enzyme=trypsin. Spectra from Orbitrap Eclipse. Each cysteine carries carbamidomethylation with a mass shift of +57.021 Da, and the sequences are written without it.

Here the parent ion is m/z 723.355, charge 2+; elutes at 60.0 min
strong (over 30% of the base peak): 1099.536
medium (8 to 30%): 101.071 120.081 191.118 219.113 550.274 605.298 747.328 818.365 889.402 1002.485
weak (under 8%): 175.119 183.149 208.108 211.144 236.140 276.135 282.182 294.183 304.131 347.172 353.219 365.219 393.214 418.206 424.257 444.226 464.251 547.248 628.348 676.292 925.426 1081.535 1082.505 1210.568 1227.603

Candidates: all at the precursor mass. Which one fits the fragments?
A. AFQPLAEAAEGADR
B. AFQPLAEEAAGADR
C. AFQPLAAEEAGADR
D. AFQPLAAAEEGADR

It is D, AFQPLAAAEEGADR.

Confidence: confident
Assigned peaks:
imm. Q	101.071
imm. F	120.081
y1	175.119
internal-PL-CO	183.149
a2	191.118
internal-PL	211.144
b2	219.113
internal-FQ	276.135
internal-PLA	282.182
b3	347.172
internal-PLAA	353.219
y4	418.206
internal-PLAAA	424.257
b4	444.226
y5	547.248
y11²⁺	550.274
y12-H2O²⁺	605.298
b6	628.348
y6	676.292
y7	747.328
y8	818.365
y9	889.402
y10	1002.485
y11-H2O	1081.535
y11-NH3	1082.505
y11	1099.536
y12-NH3	1210.568
y12	1227.603